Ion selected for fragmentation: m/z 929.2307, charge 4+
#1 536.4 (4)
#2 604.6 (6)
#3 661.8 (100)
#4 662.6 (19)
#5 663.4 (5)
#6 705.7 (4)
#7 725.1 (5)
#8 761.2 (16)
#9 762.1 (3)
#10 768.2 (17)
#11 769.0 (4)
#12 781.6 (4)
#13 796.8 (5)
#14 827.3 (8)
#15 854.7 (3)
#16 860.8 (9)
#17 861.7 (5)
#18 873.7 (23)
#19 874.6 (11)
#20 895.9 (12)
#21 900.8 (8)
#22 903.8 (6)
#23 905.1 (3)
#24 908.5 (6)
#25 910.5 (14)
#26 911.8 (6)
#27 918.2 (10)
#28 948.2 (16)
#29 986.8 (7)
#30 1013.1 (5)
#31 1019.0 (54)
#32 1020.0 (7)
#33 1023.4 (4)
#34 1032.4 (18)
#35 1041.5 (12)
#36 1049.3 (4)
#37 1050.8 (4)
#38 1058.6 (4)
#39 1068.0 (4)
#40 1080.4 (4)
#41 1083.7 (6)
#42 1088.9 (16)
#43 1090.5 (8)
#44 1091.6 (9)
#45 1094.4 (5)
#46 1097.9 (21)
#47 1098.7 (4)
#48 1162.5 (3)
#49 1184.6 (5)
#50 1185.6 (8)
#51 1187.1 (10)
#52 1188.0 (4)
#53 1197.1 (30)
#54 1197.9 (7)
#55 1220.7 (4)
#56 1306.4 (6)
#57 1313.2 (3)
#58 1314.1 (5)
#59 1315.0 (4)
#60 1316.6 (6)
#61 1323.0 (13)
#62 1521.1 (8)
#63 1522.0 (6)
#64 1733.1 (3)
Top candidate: (+304.21)-VK(+304.21)LEEDPDGEEGSSIPWNHLPDPEIFR
Certainty: probable, 90%
Monoisotopic mass: 3712.8870 Da; Precursor error: +1.8 ppm; Intensity explained: 58%; Source protein: Zinc finger protein 24 (ZNF24, P17028); Position in protein: 26-52; Species: Homo sapiens
Marked peaks: b5(2+) at 604.6; y5 at 661.8; y12(2+) at 761.2; b8(2+) at 768.2; b9(2+) at 796.8; y7 at 873.7; y7 M+1 at 874.6; y15-H2O(2+) at 895.9; b19(3+) at 910.5; b20(3+) at 948.2; y8 at 986.8; b22(3+) at 1019.0; b14-H2O(2+) at 1032.4; b14(2+) at 1041.5; b15-H2O(2+) at 1088.9; y19(2+) at 1090.5; b15(2+) at 1097.9; b6 at 1323.0; y12 at 1521.1; y12 M+1 at 1522.0

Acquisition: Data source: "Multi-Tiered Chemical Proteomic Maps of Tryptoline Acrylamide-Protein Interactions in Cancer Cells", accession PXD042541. The material is from Homo sapiens. Conditions of this sample: strain: Ramos; material: cells. Cleavage enzyme: trypsin. These are CID spectra. Fragment tolerance: 0.5 m/z.